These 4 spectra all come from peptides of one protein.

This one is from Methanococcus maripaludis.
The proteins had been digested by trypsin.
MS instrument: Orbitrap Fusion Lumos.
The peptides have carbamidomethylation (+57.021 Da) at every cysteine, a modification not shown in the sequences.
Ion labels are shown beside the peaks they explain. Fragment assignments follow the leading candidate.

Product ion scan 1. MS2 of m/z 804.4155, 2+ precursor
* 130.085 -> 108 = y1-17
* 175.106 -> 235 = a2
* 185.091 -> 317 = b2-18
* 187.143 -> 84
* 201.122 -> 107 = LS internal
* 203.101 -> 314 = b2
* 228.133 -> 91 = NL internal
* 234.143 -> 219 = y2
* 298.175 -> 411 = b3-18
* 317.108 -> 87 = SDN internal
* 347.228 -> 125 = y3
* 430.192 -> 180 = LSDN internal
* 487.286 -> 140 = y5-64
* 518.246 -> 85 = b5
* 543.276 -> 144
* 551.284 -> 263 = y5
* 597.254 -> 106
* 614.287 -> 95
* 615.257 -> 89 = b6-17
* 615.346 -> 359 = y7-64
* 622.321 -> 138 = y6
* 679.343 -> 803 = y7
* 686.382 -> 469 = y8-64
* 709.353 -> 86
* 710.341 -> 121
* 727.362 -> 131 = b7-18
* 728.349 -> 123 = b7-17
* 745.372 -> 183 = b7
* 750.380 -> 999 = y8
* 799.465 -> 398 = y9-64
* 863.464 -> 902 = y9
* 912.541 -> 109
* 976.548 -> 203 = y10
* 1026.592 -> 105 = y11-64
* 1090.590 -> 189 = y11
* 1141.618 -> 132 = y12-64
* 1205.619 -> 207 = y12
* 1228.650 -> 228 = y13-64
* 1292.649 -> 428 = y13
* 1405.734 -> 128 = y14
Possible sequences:
  TTLSDNLLAGAGM(ox)ISK - 99%

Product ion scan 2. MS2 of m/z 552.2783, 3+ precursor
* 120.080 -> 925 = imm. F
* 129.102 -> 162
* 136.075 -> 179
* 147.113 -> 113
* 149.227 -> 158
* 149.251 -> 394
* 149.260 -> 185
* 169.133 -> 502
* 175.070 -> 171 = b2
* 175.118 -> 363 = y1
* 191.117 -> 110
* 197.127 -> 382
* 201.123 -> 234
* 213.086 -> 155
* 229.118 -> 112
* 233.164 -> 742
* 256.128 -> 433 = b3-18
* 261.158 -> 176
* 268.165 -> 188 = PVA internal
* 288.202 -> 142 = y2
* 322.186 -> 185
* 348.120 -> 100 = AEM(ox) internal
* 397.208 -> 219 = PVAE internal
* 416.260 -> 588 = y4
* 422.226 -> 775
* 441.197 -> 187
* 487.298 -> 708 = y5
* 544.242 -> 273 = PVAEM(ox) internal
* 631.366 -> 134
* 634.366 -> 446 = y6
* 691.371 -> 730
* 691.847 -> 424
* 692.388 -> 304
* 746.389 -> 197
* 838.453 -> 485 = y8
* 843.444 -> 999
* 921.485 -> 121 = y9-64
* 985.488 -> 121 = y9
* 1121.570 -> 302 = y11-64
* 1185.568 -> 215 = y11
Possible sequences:
  SSVPVAEM(ox)FGFAGAIR - 99%

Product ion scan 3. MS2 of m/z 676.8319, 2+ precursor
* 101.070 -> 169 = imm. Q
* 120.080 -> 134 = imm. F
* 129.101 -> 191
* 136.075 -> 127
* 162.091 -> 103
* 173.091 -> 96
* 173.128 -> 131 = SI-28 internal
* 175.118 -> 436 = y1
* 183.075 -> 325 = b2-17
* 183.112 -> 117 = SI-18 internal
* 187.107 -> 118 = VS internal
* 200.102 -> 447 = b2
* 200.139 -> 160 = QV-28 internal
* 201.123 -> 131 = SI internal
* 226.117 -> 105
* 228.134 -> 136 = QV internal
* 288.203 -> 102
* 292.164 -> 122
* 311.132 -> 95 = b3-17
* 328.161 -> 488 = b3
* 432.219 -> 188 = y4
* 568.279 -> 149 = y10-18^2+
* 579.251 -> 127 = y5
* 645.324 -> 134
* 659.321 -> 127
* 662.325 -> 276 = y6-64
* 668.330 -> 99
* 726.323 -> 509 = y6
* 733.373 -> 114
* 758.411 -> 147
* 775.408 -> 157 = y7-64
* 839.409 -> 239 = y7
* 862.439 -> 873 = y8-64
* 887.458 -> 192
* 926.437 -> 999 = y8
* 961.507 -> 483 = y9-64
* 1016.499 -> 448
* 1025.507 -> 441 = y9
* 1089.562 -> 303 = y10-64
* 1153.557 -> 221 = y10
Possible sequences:
  AQQVSIFM(ox)GAER - 99%

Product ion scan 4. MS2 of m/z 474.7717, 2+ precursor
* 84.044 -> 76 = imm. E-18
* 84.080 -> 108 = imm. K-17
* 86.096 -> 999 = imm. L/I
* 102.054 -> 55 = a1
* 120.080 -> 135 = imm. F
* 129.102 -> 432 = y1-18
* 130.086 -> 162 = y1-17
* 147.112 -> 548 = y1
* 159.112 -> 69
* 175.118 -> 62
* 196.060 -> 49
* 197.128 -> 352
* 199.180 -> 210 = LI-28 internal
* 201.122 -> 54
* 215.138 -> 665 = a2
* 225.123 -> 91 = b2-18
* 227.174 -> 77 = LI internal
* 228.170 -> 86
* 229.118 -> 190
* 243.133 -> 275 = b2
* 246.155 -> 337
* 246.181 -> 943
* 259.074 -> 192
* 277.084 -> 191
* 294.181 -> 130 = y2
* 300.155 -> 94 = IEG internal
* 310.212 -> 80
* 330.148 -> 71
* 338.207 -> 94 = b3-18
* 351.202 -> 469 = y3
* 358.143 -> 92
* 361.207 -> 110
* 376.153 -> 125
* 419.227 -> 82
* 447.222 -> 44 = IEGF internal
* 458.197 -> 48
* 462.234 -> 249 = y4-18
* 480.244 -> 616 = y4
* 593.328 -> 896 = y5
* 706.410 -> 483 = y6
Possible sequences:
  ELIIEGFK - 99%

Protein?
Elongation factor 2 (fusA, Q6LXI2).

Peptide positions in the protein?
TTLSDNLLAGAGMISK (35-50), AQQVSIFMGAER (335-346), ELIIEGFK (565-572), SSVPVAEMFGFAGAIR (672-687).

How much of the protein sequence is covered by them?
52 of 727 residues; coverage 7%.